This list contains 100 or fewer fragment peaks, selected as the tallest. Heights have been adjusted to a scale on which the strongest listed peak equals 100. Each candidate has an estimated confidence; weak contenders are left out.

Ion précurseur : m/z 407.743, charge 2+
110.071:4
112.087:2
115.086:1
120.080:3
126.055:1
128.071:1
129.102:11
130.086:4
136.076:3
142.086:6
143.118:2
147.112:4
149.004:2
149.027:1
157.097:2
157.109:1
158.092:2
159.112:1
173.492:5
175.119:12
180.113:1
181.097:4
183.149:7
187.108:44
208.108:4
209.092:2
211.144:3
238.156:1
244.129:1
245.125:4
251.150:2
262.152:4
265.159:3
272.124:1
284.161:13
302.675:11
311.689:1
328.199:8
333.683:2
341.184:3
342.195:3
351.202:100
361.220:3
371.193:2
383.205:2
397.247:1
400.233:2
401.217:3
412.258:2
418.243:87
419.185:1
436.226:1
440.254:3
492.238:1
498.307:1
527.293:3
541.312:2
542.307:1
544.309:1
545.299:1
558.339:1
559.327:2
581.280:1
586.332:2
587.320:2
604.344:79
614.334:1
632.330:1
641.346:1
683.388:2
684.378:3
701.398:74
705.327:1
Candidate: IPK[+58.0055]GVSR (fair, 75%); or anything else (speculative, 25%)
Precursor neutral mass: 813.471 Da
Annotation: {"175.12": "y1", "262.15": "y2", "361.22": "y3", "418.24": "y4", "604.34": "y5", "302.68": "y5^2", "701.40": "y6", "351.20": "y6^2", "211.14": "b2", "397.25": "b3", "157.11": "y1-H2O", "158.09": "y1-NH3", "245.13": "y2-NH3", "400.23": "y4-H2O", "401.22": "y4-NH3", "586.33": "y5-H2O", "587.32": "y5-NH3", "683.39": "y6-H2O", "342.20": "y6-H2O^2", "183.15": "a2", "129.10": "int GV-CO", "157.10": "int GV", "159.11": "int VS-CO", "187.11": "int VS", "244.13": "int K[+58.0055]G", "284.16": "int PK[+58.0055]", "341.18": "int PK[+58.0055]G", "440.25": "int PK[+58.0055]GV", "112.09": "R-NH3 immonium"}

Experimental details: The sample derives from Homo sapiens. The peptides result from digestion with trypsin. The data come from Orbitrap Fusion.